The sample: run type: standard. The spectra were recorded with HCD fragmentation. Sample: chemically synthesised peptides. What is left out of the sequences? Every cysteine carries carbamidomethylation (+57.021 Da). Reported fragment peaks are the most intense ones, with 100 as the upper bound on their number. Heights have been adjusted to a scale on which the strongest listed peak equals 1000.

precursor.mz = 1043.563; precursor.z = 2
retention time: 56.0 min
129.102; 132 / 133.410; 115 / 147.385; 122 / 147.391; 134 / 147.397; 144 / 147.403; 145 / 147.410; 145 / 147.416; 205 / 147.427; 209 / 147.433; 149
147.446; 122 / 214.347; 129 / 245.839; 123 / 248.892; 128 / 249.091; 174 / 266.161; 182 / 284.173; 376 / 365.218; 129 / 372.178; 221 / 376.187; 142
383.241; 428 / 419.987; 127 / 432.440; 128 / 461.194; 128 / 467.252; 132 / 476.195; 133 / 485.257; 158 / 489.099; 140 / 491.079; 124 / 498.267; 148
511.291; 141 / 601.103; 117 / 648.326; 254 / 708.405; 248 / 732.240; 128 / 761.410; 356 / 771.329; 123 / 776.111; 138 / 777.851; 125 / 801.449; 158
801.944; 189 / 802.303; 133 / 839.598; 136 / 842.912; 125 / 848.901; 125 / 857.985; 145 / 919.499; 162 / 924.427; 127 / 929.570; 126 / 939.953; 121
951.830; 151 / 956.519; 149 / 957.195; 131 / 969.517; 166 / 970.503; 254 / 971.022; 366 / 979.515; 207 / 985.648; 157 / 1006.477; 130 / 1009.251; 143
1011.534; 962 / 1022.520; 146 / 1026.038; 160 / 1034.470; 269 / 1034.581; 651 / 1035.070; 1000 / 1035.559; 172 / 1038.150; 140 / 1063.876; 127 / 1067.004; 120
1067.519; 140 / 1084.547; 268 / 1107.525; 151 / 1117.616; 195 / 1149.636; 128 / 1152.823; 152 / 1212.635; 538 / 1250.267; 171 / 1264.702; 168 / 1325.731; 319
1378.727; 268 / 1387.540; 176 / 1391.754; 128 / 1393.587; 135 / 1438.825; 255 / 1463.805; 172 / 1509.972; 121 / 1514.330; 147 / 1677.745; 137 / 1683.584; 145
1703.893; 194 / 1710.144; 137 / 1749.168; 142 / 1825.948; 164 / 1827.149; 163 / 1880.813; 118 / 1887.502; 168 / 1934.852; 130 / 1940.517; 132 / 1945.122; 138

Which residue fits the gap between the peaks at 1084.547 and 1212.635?
Taking the difference yields 128.088, in agreement with lysine (K), residue mass 128.095.

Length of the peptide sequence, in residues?
Peptide length = 17 residues.

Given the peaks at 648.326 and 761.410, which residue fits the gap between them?
The spacing of 113.084 matches leucine or isoleucine (L/I), whose residue mass is 113.084.

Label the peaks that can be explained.
284.173 y2 +HK, 383.241 y3 +V, 498.267 y4 +D, 708.405 y6 +PL, 969.517 y8 +FN, 1084.547 y9 +D, 1212.635 y10 +K, 1325.731 y11 +L, 1438.825 y12 +L, 801.449 y13^2+ +Y, 857.985 y14^2+ +L, 372.178 b3 +EEI, 485.257 b4 +L, 648.326 b5 +Y, 761.410 b6 +L, 1117.616 b9 +LKD, 1378.727 b11 +FN, 1703.893 b14 +PLD, 970.503 b16^2+ +VH, 129.102 y1-H2O, 266.161 y2-H2O, 1067.519 y9-NH3, 467.252 b4-H2O, 801.944 y13^2+ 13C

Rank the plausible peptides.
{"EEILYLLKDFNPLDVHK": 0.99}

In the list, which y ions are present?
y2, y3, y4, y6, y8, y9, y10, y11, y12, y13 and y14.

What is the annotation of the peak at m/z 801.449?
m/z 801.449 is assigned as y13^2+, that is, the last 13 residues (YLLKDFNPLDVHK), charge 2+.

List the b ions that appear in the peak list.
b3, b4, b5, b6, b9, b11, b14 and b16.